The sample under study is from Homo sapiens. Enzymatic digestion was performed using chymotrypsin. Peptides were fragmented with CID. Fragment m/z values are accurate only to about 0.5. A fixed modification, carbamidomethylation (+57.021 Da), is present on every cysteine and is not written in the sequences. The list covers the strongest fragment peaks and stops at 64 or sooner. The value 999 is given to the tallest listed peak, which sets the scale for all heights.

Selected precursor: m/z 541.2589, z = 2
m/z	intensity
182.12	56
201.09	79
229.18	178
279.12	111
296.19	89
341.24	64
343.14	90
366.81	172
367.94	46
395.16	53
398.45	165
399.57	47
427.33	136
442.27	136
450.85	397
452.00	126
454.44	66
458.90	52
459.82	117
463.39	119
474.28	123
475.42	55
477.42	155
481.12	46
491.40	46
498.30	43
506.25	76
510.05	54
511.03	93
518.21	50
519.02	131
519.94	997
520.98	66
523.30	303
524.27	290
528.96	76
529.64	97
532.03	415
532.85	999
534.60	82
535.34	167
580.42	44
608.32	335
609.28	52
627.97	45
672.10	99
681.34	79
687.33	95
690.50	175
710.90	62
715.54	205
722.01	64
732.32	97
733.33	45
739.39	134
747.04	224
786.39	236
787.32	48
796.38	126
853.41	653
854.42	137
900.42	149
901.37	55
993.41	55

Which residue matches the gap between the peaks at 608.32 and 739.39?
The distance between the peaks is 131.07, which fits the residue mass of methionine (M), 131.04.

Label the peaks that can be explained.
182.12 [y1], 201.09 [a2], 229.18 [b2], 279.12 [y2-NH3], 296.19 [y2], 343.14 [b3], 395.16 [y3], 427.33 [y7 2+], 450.85 [b8 2+], 474.28 [b4], 532.03 [precursor-H2O 2+], 608.32 [y5], 609.28 [y5 13C], 687.33 [b6], 739.39 [y6], 786.39 [b7], 787.32 [b7 13C], 853.41 [y7], 854.42 [y7 13C], 900.42 [b8], 901.37 [b8 13C]

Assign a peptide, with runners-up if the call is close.
1. VENMGRVNY, near certain

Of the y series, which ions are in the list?
y1, y2, y3, y5, y6 and y7.